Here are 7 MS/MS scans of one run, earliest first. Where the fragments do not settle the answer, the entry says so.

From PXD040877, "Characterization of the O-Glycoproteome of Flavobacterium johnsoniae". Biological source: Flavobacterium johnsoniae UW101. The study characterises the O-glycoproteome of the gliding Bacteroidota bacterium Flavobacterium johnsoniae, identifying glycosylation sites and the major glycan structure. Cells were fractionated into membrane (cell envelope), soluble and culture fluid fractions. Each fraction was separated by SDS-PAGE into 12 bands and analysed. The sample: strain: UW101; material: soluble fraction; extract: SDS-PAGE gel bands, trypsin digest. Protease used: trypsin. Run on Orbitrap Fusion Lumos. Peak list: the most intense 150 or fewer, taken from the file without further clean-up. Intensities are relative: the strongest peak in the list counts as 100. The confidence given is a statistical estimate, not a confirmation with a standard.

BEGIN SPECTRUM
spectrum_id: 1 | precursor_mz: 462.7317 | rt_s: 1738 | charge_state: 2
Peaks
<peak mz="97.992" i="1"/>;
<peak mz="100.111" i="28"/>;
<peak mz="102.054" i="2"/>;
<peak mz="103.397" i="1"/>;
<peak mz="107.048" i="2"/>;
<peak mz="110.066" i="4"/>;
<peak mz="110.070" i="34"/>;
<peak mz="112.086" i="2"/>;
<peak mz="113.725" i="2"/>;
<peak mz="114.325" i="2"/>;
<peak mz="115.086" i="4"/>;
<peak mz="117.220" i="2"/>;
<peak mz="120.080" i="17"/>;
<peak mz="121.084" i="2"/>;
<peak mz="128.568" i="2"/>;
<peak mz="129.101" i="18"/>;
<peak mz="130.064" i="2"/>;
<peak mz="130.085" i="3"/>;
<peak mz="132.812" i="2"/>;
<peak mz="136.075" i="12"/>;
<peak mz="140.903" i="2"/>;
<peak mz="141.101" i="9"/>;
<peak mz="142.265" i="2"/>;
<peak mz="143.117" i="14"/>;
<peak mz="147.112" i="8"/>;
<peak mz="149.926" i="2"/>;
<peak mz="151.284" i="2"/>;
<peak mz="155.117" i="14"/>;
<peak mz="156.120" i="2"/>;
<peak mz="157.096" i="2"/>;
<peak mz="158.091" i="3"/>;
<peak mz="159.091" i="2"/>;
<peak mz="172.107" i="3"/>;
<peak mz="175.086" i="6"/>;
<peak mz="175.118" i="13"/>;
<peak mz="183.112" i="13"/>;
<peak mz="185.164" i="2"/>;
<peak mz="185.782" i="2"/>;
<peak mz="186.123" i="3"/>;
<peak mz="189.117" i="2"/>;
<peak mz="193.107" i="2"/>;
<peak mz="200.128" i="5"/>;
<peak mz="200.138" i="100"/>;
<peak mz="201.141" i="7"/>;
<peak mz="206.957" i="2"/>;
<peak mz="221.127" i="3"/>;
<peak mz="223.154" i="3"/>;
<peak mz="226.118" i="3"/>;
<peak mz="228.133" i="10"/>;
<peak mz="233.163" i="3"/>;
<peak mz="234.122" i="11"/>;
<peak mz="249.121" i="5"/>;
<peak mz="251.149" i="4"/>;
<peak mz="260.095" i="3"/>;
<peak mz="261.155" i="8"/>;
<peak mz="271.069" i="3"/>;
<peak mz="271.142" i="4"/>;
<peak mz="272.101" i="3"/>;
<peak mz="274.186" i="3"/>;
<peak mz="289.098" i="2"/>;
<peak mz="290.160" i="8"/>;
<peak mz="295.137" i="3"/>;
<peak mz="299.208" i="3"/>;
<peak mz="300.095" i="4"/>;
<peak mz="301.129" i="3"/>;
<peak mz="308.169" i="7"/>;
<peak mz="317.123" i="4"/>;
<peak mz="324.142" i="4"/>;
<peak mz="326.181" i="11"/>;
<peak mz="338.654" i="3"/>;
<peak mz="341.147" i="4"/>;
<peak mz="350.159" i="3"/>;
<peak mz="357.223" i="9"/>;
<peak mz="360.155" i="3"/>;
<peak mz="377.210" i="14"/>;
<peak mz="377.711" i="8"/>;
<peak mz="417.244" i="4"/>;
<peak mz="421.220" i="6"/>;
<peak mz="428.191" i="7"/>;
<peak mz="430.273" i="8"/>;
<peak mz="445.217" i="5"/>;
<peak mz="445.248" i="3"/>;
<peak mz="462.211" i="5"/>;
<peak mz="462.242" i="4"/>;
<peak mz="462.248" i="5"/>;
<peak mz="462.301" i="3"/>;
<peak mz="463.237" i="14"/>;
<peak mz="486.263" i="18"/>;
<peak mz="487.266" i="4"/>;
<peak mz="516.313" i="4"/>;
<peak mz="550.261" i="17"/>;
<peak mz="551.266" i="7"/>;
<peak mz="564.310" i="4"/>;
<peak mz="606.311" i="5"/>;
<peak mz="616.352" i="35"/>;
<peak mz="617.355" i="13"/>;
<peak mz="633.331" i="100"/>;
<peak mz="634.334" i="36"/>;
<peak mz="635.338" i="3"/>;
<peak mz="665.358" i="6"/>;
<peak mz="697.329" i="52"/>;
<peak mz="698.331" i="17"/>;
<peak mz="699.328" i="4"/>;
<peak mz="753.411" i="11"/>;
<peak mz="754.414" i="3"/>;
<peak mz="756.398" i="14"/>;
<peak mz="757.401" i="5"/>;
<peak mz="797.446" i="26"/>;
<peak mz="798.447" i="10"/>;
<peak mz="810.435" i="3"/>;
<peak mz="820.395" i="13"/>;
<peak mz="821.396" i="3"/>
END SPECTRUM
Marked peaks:
175.118	y_1 +R
274.186	y_2 +V
421.220	y_3 +M(+15.99)
550.261	y_4 +E
697.329	y_5 +F
228.133	b_2 +NI
158.091	y_1-NH3
357.223	y_3-CH4SO
486.263	y_4-CH4SO
633.331	y_5-CH4SO
200.138	a_2
102.054	immonium E
112.086	immonium R-NH3
120.080	immonium F
121.084	immonium F 13C
201.141	a_2 13C
487.266	y_4-CH4SO 13C
551.266	y_4 13C
634.334	y_5-CH4SO 13C
635.338	y_5-CH4SO 13C2
698.331	y_5 13C
Top candidate: NIFEM(+15.99)VR
Confidence: favoured, 80%

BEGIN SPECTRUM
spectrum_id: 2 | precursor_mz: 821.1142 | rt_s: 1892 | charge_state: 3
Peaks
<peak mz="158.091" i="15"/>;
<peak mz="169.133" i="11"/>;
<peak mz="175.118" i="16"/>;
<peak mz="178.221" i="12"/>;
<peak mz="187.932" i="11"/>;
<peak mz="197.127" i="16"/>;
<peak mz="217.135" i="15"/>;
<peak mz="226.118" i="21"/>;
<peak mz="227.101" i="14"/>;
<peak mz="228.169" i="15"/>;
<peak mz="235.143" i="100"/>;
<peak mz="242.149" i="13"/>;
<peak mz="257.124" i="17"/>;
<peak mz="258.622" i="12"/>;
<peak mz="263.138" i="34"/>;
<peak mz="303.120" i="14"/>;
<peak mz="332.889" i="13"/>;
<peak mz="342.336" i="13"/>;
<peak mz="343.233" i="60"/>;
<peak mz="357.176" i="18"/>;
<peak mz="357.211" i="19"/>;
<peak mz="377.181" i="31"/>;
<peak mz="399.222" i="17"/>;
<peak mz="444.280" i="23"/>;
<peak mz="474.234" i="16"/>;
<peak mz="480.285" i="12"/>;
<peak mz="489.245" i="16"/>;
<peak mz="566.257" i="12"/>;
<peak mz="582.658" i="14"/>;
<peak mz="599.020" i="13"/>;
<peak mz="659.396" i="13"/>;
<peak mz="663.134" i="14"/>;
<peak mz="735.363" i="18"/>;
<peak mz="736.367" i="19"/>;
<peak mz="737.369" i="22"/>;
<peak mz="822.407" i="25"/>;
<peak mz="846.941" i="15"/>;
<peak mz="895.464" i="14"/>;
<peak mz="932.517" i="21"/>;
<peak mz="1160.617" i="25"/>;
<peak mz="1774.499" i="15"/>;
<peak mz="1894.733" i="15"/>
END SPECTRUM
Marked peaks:
343.233	y_3 +PVK
444.280	y_4 +T
932.517	y_8
1160.617	y_10 +EV
263.138	b_2 +YV
377.181	b_3 +N
228.169	y_2-H2O
235.143	a_2
257.124	int(NAA)
357.176	int(IEN)
399.222	int(GIEV)
489.245	int(VQFN)
Top candidate: YVNAAKIENKGIEVQFNVTPVK
Confidence: probable, 90%
Theoretical neutral mass: 2460.3377 Da

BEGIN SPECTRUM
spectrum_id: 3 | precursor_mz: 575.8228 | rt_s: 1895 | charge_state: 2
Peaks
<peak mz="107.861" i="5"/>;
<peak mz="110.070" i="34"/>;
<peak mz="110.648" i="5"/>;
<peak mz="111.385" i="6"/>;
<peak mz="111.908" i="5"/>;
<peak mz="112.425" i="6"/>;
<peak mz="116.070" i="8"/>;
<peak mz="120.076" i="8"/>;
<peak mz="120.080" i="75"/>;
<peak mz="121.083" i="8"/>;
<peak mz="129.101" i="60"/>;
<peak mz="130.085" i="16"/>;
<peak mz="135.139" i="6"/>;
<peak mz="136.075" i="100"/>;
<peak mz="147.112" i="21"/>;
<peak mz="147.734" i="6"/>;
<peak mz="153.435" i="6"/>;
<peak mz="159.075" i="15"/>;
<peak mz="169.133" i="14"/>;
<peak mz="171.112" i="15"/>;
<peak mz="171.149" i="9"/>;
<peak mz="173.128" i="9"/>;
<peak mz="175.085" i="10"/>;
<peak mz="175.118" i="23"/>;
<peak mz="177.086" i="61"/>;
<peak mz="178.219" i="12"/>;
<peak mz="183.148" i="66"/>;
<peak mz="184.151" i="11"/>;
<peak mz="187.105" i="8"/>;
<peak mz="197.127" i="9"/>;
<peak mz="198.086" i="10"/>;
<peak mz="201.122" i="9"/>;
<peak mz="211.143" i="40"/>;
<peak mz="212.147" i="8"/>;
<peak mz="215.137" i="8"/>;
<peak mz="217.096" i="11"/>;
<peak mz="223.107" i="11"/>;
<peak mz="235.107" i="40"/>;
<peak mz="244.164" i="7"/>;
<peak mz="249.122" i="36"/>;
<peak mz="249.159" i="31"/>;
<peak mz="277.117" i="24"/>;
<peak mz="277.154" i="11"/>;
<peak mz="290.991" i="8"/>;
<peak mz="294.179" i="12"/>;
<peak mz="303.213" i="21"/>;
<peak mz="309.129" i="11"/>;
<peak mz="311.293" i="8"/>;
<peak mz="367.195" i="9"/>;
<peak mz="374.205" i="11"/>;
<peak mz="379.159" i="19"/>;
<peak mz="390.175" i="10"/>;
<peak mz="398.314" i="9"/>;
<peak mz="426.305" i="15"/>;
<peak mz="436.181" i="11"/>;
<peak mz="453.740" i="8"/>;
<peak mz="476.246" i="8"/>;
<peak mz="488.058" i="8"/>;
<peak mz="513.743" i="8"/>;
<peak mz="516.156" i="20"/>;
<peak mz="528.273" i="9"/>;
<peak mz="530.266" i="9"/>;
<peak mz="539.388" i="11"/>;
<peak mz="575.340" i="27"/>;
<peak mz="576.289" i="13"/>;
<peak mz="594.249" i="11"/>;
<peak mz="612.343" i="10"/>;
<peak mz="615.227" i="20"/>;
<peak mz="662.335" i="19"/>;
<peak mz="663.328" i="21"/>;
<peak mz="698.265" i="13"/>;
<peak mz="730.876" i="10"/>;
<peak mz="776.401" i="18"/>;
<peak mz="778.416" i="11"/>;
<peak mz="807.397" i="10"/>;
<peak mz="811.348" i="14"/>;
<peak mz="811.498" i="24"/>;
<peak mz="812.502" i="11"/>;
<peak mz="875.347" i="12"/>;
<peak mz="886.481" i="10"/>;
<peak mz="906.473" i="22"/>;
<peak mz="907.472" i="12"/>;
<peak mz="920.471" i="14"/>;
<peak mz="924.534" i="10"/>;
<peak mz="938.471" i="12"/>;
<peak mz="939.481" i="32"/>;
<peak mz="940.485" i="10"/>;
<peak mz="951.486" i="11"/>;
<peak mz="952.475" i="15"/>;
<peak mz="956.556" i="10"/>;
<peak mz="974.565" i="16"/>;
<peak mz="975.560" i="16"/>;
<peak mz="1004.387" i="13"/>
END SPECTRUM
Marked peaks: nothing assigned
Top candidate: unassigned

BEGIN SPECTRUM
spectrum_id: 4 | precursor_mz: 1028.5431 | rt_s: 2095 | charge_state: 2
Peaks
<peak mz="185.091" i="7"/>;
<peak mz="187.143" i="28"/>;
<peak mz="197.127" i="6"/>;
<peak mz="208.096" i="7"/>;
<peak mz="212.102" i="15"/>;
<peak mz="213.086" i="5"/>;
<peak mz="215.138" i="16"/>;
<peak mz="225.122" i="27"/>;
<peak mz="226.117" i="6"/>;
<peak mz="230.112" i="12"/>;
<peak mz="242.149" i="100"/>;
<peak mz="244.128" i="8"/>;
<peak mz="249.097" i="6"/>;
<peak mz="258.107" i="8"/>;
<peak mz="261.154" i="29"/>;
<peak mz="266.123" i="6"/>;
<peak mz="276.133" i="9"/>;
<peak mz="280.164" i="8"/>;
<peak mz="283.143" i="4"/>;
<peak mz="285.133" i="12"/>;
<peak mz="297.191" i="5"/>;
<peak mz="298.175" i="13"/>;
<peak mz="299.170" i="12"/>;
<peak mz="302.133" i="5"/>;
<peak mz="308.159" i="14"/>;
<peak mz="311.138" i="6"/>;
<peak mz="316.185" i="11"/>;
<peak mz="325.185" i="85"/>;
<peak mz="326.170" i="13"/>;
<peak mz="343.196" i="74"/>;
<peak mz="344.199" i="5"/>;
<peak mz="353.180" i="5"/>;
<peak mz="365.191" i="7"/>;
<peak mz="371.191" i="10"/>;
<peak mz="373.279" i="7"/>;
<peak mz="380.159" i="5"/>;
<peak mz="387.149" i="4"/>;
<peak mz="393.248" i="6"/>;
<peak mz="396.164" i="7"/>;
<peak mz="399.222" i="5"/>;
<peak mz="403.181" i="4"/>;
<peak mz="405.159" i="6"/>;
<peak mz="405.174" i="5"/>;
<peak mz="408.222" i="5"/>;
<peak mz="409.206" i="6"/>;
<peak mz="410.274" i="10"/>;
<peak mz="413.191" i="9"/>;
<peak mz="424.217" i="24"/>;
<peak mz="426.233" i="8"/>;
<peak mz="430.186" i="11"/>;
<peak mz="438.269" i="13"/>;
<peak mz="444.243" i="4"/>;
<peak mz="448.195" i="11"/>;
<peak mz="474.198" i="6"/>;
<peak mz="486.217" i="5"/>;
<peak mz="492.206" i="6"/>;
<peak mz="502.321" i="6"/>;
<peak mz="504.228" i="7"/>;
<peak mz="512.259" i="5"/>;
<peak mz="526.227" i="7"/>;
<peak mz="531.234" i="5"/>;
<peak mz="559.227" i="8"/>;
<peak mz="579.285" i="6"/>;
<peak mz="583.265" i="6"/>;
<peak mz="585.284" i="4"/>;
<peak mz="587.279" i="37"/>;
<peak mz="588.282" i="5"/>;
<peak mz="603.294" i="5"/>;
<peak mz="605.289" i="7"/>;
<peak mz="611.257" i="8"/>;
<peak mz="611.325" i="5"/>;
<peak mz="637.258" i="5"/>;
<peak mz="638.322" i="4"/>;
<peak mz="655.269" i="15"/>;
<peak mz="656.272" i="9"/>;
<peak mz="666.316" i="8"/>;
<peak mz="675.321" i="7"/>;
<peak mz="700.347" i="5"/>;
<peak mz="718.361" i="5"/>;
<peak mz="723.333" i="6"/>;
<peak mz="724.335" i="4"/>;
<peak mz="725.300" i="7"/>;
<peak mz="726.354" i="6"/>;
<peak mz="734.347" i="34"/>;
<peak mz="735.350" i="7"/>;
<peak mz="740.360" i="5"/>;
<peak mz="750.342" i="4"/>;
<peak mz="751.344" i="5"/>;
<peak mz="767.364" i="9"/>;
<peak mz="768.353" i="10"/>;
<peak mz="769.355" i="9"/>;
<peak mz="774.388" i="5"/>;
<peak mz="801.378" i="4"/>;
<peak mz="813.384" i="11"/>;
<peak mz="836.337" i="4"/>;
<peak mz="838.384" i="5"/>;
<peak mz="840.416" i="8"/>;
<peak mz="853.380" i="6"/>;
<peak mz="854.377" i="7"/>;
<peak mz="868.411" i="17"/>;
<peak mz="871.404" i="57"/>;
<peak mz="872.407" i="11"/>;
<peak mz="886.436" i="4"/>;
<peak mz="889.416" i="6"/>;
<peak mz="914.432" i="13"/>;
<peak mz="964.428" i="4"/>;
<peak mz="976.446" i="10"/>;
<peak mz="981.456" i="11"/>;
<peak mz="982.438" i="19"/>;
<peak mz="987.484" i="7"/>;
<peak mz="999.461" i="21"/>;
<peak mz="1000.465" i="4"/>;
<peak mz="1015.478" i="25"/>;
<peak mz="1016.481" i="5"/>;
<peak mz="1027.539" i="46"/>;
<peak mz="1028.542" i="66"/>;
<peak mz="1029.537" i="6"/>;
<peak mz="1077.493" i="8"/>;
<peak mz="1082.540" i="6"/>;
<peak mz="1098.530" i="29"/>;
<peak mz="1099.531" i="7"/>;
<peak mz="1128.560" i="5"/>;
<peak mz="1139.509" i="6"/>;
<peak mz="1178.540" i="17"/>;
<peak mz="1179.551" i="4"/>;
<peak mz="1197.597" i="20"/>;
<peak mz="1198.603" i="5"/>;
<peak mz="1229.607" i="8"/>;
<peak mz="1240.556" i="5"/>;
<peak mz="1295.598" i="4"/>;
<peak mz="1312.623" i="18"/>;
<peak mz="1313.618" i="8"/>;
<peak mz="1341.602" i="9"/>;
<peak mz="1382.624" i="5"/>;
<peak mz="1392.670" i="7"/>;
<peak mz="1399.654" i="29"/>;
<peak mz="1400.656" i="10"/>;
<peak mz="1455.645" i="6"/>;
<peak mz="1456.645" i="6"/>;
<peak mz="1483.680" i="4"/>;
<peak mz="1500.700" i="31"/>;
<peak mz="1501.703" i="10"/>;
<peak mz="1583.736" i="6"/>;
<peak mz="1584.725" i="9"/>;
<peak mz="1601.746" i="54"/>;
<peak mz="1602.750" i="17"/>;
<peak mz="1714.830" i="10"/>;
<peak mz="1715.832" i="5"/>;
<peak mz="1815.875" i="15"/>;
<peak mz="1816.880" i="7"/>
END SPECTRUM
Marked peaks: nothing assigned
Top candidate: no reliable match

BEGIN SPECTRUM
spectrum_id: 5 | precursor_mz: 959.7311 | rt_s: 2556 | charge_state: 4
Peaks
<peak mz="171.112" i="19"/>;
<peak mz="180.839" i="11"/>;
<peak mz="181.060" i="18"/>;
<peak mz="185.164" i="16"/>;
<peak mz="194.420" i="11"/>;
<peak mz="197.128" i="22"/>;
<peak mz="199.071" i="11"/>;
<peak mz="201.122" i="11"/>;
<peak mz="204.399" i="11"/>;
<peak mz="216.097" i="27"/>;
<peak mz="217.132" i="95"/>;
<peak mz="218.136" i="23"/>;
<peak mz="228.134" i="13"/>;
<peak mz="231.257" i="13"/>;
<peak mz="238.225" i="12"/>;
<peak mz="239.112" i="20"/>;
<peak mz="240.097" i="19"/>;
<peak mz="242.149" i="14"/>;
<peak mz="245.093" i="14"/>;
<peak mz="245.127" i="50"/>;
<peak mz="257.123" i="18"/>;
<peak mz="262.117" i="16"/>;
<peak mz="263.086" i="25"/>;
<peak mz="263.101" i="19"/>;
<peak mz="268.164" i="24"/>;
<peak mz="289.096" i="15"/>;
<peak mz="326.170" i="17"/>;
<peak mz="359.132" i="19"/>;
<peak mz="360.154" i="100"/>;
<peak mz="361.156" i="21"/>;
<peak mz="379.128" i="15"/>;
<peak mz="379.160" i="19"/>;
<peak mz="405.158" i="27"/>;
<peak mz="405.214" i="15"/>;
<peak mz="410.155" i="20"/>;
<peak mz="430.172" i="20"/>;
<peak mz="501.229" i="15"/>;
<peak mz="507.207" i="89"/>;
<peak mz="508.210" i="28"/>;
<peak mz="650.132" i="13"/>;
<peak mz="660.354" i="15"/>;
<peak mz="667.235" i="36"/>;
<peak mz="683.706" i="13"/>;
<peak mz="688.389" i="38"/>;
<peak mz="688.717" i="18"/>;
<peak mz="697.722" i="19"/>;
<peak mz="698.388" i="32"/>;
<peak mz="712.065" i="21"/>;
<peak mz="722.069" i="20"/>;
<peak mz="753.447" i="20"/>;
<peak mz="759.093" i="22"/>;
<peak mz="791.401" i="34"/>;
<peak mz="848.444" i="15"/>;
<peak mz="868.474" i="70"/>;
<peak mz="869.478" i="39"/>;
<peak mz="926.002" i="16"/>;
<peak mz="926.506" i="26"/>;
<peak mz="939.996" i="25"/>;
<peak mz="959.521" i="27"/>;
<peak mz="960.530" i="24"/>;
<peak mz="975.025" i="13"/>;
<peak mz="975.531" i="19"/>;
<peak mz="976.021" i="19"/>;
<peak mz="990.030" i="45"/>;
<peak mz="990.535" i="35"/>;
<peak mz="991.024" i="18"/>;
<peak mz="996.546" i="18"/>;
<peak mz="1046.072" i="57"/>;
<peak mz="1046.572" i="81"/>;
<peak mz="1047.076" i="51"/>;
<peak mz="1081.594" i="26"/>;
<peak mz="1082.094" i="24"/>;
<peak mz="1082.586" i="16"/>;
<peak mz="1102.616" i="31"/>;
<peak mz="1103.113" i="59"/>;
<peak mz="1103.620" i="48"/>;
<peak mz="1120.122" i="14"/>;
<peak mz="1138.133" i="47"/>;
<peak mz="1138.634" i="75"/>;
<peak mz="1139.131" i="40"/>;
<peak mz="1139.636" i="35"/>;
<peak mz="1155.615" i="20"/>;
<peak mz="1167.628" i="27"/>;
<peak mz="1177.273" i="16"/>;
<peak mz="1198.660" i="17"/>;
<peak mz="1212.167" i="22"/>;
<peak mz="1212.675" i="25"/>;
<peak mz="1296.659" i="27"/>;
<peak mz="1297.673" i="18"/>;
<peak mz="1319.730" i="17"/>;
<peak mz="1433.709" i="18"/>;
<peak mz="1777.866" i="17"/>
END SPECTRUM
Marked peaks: nothing assigned
Top candidate: unassigned

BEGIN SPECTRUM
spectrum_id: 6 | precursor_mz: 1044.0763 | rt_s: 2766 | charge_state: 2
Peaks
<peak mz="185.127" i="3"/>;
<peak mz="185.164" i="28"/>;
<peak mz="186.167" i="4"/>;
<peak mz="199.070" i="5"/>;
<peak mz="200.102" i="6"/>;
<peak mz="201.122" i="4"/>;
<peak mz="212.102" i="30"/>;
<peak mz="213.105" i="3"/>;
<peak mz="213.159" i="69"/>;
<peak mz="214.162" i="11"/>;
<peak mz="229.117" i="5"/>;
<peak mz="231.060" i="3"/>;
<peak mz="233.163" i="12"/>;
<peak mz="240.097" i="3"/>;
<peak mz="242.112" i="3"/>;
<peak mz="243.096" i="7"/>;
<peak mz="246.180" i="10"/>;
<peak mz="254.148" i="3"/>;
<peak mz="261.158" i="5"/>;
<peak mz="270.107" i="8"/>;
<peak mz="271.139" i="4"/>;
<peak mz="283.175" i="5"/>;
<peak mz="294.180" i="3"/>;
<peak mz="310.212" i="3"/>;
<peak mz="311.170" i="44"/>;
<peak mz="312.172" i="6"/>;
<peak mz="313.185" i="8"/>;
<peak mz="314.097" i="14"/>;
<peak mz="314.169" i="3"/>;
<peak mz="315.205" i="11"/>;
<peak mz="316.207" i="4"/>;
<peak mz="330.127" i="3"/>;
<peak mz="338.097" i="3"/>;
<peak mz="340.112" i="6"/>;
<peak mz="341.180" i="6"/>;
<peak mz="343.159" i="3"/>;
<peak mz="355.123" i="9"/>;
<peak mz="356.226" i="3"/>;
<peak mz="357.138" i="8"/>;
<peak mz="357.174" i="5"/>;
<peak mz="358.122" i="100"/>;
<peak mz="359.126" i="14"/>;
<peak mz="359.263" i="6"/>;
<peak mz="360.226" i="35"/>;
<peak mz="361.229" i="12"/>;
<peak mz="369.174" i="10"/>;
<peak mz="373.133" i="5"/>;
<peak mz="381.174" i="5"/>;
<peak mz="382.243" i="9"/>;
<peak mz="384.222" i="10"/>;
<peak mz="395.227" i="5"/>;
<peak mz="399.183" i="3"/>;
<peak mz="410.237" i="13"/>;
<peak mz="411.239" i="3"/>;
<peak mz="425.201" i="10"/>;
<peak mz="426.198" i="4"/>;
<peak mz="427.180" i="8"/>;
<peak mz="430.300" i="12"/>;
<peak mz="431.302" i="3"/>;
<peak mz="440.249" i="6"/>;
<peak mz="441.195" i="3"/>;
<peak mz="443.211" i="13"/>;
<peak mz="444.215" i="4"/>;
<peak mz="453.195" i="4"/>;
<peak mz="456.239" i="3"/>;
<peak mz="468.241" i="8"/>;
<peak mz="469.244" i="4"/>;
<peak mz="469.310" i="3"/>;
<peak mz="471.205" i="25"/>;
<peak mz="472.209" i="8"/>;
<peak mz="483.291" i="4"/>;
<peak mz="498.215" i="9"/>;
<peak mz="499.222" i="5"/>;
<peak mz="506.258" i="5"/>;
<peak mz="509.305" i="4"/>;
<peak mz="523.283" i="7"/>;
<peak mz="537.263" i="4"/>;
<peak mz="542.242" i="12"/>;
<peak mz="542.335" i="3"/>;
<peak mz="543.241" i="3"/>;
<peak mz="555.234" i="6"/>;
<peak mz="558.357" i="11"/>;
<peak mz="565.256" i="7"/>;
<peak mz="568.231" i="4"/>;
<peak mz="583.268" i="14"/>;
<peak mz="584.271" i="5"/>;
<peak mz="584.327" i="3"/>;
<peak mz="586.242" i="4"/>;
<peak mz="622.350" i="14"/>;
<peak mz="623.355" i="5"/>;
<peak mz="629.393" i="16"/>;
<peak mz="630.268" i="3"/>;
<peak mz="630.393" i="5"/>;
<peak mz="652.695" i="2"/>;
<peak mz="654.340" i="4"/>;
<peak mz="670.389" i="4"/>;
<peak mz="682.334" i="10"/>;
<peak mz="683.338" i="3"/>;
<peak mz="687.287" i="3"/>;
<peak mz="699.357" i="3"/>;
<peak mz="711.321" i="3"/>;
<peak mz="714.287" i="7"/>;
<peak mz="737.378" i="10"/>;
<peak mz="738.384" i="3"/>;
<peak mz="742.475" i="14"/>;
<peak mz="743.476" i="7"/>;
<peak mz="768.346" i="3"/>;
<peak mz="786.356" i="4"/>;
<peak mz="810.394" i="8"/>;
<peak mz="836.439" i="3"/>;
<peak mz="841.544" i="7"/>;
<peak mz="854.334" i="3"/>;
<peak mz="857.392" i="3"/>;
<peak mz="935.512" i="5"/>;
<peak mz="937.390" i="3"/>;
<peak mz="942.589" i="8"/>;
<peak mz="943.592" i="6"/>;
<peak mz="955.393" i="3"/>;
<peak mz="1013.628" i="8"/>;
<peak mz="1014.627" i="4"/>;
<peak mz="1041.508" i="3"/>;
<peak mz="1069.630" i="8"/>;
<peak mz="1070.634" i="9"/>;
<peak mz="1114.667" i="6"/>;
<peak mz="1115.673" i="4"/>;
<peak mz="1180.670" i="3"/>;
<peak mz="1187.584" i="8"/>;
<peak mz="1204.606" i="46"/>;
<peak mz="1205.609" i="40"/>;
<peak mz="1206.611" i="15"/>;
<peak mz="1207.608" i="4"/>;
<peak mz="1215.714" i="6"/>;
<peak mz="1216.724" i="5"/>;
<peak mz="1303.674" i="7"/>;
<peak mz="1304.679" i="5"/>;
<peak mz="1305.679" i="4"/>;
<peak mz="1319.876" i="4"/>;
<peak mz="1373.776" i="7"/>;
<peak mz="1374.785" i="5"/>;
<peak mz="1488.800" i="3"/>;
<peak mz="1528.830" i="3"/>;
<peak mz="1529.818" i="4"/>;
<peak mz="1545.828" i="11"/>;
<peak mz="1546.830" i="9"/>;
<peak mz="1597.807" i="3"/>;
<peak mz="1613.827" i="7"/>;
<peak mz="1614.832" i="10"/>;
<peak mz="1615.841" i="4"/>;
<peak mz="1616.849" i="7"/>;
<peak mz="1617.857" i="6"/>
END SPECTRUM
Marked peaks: nothing assigned
Top candidate: unknown

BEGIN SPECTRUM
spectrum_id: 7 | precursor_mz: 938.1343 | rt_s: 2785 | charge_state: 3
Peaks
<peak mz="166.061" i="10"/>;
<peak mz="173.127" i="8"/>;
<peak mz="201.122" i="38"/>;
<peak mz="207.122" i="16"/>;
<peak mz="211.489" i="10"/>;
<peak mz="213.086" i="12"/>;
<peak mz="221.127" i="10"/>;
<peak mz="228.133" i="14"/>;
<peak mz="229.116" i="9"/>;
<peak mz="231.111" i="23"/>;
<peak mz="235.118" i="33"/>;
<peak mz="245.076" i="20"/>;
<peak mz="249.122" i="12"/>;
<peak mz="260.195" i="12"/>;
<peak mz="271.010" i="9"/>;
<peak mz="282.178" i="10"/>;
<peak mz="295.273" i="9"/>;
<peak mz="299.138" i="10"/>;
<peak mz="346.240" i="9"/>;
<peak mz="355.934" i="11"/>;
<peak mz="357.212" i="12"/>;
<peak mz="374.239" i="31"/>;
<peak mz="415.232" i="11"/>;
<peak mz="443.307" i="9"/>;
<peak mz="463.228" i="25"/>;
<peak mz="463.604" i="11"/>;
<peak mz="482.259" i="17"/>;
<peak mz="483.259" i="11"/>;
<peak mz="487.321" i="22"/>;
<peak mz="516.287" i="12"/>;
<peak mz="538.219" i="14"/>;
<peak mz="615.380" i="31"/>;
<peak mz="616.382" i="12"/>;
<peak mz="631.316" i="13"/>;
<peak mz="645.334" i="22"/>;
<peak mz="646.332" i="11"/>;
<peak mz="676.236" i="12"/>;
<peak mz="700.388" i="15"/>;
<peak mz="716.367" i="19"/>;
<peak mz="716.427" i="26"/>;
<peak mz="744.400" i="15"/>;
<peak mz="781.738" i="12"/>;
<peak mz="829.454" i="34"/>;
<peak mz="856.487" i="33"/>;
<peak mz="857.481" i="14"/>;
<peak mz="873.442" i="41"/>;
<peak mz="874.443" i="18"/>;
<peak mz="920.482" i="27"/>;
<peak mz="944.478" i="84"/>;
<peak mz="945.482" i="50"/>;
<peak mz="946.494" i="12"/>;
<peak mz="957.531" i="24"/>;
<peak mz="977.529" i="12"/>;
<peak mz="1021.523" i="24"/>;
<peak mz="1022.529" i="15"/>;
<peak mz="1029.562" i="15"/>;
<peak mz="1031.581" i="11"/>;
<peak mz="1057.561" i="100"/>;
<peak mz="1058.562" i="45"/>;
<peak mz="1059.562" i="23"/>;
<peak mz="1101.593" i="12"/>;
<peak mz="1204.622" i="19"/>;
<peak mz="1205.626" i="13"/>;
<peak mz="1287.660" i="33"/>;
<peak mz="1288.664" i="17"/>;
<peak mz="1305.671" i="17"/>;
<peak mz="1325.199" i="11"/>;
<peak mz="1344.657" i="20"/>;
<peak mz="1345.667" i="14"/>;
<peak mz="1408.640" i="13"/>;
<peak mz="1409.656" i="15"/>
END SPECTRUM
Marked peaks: nothing assigned
Top candidate: unassigned